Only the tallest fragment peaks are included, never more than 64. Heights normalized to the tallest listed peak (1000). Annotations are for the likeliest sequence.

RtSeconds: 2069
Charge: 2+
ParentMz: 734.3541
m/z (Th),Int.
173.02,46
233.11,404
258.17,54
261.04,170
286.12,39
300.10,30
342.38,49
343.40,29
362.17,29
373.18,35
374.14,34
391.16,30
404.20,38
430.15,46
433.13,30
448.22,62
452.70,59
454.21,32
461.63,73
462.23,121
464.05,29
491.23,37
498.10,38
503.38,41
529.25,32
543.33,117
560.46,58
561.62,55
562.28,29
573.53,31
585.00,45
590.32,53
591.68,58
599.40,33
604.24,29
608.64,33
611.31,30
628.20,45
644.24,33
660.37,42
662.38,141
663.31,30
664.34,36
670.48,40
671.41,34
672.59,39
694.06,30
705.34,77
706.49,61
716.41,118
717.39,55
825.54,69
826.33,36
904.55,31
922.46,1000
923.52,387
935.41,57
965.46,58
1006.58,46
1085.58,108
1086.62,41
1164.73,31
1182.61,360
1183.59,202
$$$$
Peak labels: {"y4": 448.22, "y6": 662.38, "y7": 825.54, "y8": 922.46, "y9": 1085.58, "y10": 1182.61, "b2": 173.02, "b3": 286.12, "y4-H2O": 430.15, "y8-H2O": 904.55, "a3": 258.17, "y5-H2O or y9 2+": 543.33, "y6 iso1": 663.31, "y8 iso1": 923.52, "y9 iso1": 1086.62, "y10 iso1": 1183.59}
Call: DGLPYPYTIDDAK [99%]
Mods: none; Elemental formula: C67H98N14O23; Calculated mass: 1466.6929 Da; Error: +0.5 ppm; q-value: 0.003; Observed mass: 1466.694 Da

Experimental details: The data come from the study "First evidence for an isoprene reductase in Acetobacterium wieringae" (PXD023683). An anaerobic enrichment culture dominated by Acetobacterium wieringae (with a minor Comamonas sp.) was grown on H2/bicarbonate with or without isoprene to find proteins involved in isoprene reduction to methylbutene. Label-free comparative metaproteomics of replicate cultures from both conditions was combined with metagenome-assembled genomes. Sample conditions: organism: enrichment culture (Acetobacterium wieringae and Comamonas sp.); material: cells; medium: H2/bicarbonate minimal medium; treatment: isoprene; time: 10 days. The protease used was trypsin. Acquisition: HCD on Orbitrap Fusion Lumos. Fragment tolerance: 0.5 m/z.